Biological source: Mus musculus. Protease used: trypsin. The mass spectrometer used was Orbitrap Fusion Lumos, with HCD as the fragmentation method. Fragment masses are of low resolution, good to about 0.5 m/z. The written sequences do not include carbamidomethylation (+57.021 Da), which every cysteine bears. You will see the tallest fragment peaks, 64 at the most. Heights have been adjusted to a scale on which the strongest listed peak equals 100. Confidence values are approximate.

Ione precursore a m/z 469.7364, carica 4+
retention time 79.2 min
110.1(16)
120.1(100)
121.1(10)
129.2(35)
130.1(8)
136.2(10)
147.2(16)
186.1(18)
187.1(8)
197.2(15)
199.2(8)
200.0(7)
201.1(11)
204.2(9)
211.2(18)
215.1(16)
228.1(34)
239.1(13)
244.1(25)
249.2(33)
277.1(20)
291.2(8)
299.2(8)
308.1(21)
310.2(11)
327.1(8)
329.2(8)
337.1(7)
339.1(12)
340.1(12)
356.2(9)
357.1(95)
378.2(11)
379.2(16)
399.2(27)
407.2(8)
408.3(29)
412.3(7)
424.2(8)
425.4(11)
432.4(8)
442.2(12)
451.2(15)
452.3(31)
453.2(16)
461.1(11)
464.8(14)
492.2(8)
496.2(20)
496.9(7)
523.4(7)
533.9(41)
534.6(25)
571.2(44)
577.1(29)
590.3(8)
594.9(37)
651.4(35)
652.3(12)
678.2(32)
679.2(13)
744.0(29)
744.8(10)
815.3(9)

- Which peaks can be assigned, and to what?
  147.2 = y1 +K, 204.2 = y2 +G, 291.2 = y3 +S, 378.2 = y4 +S, 492.2 = y6 +GG, 678.2 = y8 +GE, 815.3 = y9 +H, 408.3 = y9 2+, 464.8 = y10 2+ +L, 594.9 = y12 2+ +ME, 651.4 = y13 2+ +L, 744.0 = y15 2+ +GK, 533.9 = y16 3+ +L, 277.1 = b2 +FE, 129.2 = y1-H2O, 186.1 = y2-H2O, 249.2 = a2, 110.1 = immonium H, 120.1 = immonium F, 679.2 = y8 isotope

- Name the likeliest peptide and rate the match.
  FELGKLMELHGEGGSSGK (confidence 0.99)